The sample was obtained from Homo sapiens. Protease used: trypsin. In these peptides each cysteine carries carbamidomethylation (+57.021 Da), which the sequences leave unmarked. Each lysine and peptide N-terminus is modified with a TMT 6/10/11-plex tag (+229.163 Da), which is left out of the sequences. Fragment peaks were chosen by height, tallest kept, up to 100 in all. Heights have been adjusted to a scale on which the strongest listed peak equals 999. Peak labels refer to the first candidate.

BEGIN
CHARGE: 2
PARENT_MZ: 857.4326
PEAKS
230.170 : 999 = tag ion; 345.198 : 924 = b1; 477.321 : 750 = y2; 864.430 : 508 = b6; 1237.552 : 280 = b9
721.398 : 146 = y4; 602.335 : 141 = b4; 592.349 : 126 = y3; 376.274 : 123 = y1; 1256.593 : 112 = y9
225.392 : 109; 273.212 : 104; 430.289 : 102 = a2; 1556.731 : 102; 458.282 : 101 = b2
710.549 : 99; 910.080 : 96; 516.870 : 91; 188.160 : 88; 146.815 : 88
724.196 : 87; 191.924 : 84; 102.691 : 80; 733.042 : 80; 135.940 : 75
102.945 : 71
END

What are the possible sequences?
DIGSFDEEDTK
ID confidence: confident

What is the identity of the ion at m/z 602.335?
Ion b4 is the peak at m/z 602.335: the first 4 residues (DIGS), charge 1+.

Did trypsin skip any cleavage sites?
No.

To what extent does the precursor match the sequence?
m/z (calc) = 857.4328; error = -0.2 ppm.

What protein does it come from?
Beta-adrenergic receptor kinase 1 (GRK2, P25098), residues 484 to 494; the same sequence is also encoded elsewhere (other genes: 1).